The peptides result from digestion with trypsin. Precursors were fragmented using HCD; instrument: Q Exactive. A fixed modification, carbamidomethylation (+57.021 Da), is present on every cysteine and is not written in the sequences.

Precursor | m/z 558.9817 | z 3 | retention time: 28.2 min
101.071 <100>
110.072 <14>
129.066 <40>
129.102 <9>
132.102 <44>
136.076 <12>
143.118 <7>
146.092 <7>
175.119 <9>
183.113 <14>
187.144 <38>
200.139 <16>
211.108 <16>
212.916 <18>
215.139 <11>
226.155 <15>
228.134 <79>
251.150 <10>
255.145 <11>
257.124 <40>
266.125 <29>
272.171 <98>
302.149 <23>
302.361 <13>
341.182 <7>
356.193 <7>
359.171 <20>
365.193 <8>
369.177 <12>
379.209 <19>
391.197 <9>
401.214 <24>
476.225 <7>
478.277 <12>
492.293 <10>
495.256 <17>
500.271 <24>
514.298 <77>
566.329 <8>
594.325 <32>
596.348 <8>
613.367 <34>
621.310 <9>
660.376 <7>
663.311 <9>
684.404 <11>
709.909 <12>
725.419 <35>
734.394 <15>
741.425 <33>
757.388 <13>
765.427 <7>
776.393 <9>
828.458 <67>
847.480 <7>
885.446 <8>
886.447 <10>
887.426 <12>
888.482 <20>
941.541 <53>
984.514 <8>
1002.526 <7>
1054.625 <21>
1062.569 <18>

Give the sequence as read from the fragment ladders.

Precursor m/z 558.9817, charge 3+, neutral mass 1673.923 Da.

The y ions, taken from the C-terminus, build up from water plus a proton (19.018):
y1 175.119: +156.101 = R
y2 272.171: +97.052 = P
y3 401.214: +129.043 = E
y4 514.298: +113.084 = L/I
y5 613.367: +99.069 = V
y6 684.404: +71.037 = A
y7 741.425: +57.021 = G
y8 828.458: +87.033 = S
y9 941.541: +113.083 = L/I
y10 1054.625: +113.084 = L/I
End of the y ladder to MH+: 620.31 = a gap of unknown composition

Reading the b ions from the N-terminus, with a proton (1.007) as the start:
b ion 129.066: +128.059 = a gap (could be Q, or A + G, in either order)
b ion 257.124: +128.058 = Q
b ion 356.193: +99.069 = V
b ion 621.310: +265.117 = a gap (could be H + Q, in either order)
b ion 734.394: +113.084 = L/I
b ion 847.480: +113.086 = L/I
b ion 1062.569: +215.089 = a gap (could be N + T, or Q + S, in either order)

Together the steps give [128.059]QV[265.117]LLSGAVLEPR, with each open stretch written as its mass. I and L are not distinguished.

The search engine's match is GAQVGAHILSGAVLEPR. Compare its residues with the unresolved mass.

- GA: calculated 128.059, observed 128.059
- GAH: calculated 265.117, observed 265.117
Peptide mass: 1673.921 Da (calculated).

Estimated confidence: 99%
Assignments: 101.071 is a2, 272.171 is y2, 228.134 is internal QV, 514.298 is y4, 828.458 is y8, 941.541 is y9, 129.066 is b2, 257.124 is b3, 613.367 is y5, 741.425 is y7, 266.125 is internal GAH, 401.214 is y3, 1054.625 is y10, 379.209 is internal GAHI, 1062.569 is b12, 200.139 is internal QV-28, 734.394 is b8, 110.072 is immonium H, 709.909 is y14(2+), 684.404 is y6, 255.145 is y2-17, 251.150 is internal HI, 175.119 is y1, 621.310 is b7, 596.348 is y11(2+), 365.193 is internal VGAH, 765.427 is y15-17(2+), 660.376 is y13(2+), 847.480 is b9, 356.193 is b4